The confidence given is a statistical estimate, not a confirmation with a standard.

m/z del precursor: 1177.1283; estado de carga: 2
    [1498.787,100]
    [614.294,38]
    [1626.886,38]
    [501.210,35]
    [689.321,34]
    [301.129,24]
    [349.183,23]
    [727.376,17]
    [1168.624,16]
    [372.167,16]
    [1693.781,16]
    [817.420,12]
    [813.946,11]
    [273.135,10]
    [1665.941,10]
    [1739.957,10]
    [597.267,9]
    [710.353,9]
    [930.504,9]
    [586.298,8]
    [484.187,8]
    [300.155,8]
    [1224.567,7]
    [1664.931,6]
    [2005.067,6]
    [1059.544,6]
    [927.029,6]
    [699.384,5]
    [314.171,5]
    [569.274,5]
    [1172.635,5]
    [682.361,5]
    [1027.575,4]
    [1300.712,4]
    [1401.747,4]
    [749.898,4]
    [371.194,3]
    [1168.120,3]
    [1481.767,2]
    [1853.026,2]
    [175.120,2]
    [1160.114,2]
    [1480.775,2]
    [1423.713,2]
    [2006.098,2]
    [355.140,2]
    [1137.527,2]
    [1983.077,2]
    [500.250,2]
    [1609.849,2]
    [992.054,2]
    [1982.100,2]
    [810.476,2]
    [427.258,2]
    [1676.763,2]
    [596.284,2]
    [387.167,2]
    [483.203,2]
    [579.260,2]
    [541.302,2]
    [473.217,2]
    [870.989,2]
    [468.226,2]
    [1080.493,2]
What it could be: {"NWAELIKPTQLEIKPGADSSR": "secure"}
Formula: C104H169N29O33; Monoisotopic mass: 2352.2438 Da; Precursor error: -0.7 ppm; Explained intensity: 88%; Bond coverage: 14 of 20; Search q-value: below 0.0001; Protein match: DNA-directed RNA polymerase subunit alpha (rpoA, A1B052); Protein's organism: Paracoccus denitrificans; Neutral mass: 2352.242 Da
Fragment ions: 175.120 y1, 273.135 a2, 301.129 b2, 314.171 internal AEL, 349.183 y3, 355.140 b3-NH3, 371.194 internal QLE, 372.167 b3, 387.167 internal WAE, 427.258 internal AELI, 473.217 a4, 483.203 b4-H2O, 484.187 b4-NH3, 500.250 internal WAEL, 501.210 b4, 586.298 a5, 596.284 b5-H2O, 597.267 b5-NH3, 614.294 b5, 689.321 y7, 699.384 a6, 710.353 b6-NH3, 727.376 b6, 749.898 y14^2, 813.946 y15^2, 817.420 y8, 927.029 y17^2, 930.504 y9, 1059.544 y10, 1168.120 prec-H2O^2, 1168.624 prec-NH3^2, 1172.635 y11, 1401.747 y13, 1480.775 y14-H2O, 1481.767 y14-NH3, 1498.787 y14, 1609.849 y15-NH3, 1626.886 y15, 1664.931 b14, 1665.941 b14+i, 1739.957 y16, 1853.026 y17, 1982.100 y18, 2005.067 b18

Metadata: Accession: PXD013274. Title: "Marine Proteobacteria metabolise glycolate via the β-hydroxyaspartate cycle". Organism(s): Paracoccus denitrificans PD1222. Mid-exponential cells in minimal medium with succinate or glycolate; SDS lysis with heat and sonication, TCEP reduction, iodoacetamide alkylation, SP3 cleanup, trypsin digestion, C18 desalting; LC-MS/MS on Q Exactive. The sample: strain: PD1222; material: cells; time: mid-exponential phase; extract: SDS lysate, tryptic peptides (SP3). Proteins were proteolysed with trypsin. Note that the instrument was Q Exactive.